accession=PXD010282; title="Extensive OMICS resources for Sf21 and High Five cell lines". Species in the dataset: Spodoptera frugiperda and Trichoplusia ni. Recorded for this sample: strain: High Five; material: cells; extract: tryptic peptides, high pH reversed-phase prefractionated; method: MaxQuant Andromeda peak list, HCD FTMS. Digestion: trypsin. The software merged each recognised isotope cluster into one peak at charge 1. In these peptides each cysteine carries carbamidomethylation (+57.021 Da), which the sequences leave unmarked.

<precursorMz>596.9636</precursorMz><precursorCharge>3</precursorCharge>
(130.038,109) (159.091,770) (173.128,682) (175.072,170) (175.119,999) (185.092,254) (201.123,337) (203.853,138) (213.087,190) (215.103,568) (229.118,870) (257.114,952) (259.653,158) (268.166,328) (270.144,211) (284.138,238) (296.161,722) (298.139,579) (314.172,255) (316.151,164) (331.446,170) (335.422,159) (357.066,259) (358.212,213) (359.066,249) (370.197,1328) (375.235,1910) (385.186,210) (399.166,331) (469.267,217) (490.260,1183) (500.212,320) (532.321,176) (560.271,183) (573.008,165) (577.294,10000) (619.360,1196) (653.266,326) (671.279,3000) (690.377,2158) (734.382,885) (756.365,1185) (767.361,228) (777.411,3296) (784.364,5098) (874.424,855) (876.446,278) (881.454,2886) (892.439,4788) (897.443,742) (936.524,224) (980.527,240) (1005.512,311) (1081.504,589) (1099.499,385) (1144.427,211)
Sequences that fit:
1. DPWTGGGILDSLSDTVR (prob. 0.99)
Modifications: none
Chemical formula: C77H121N21O28
Explained intensity: 77%
Protein's organism: Trichoplusia ni
Measured neutral mass: 1787.869 Da
Order not shown by the fragments: D1-P2, T15-V16
Peak assignments: 159.091 is immonium W | 173.128 is int. SL-CO | 175.119 is y1+ | 185.092 is a2+ | 201.123 is int. SL | 213.087 is b2+ | 229.118 is int. LD | 284.138 is int. PW | 298.139 is int. LDS-H2O | 316.151 is int. LDS | 358.212 is y3-NH3+ | 375.235 is y3+ | 385.186 is int. PWT | 399.166 is b3+ | 490.260 is y4+ | 500.212 is b4+ | 560.271 is y5-NH3+ | 577.294 is y5+ | 653.266 is b7-H2O+ | 671.279 is b7+ | 690.377 is y6+ | 756.365 is a8+ | 777.411 is y7+ | 784.364 is b8+ | 874.424 is y8-H2O+ | 892.439 is y8+ | 897.443 is b9+ | 1005.512 is y9+ | 1081.504 is b11-H2O+ | 1099.499 is b11+